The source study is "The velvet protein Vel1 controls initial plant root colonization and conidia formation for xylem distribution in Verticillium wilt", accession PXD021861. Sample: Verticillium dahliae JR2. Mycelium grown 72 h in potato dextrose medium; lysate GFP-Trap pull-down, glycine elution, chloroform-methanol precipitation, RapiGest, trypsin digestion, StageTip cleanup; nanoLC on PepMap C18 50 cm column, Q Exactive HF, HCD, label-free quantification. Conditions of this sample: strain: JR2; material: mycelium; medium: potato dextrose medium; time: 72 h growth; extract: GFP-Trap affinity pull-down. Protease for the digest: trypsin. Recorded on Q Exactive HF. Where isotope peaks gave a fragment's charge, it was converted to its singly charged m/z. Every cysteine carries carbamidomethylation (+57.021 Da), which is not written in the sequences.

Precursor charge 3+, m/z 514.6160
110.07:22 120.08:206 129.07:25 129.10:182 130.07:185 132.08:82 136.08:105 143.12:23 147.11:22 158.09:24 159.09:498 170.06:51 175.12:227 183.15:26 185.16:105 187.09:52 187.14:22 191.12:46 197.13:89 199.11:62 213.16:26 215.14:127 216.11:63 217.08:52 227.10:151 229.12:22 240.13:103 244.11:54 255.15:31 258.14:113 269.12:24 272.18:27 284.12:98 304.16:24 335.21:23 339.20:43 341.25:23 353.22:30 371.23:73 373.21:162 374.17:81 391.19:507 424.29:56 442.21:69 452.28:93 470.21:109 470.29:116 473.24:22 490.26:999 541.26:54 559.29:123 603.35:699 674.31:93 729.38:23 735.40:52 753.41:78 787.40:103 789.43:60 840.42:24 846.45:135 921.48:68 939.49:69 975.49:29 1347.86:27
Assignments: 158.09 -> y1-NH3 | 159.09 -> imm. W | 175.12 -> y1 | 185.16 -> internal LV-CO | 197.13 -> internal VP | 199.11 -> internal PE-CO | 213.16 -> internal LV | 216.11 -> internal GW-CO | 217.08 -> internal SE | 227.10 -> internal PE | 240.13 -> b2-H2O | 244.11 -> internal GW | 258.14 -> b2 | 284.12 -> internal PEG | 304.16 -> y2 | 341.25 -> internal KLV | 353.22 -> b3-H2O | 371.23 -> b3 | 374.17 -> y3-NH3 | 391.19 -> y3 | 452.28 -> b4-H2O | 470.29 -> b4 | 473.24 -> y4-NH3 | 490.26 -> y4 | 603.35 -> y5 | 735.40 -> b7-H2O | 753.41 -> b7 | 789.43 -> y6 | 846.45 -> y7 | 921.48 -> b8-H2O | 939.49 -> b8 | 975.49 -> y8
Peptide call: EKLVPEGWLVSER - firm
Modified residues: none
Monoisotopic mass: 1540.8249 Da
Intensity explained: 69%
Cleavages seen: 11 of 12
From protein: Branched-chain-amino-acid aminotransferase (BJF96_g2961, A0A2J8DJJ2)
Location: 324-336
Species: Verticillium dahliae
Neutral mass: 1540.826 Da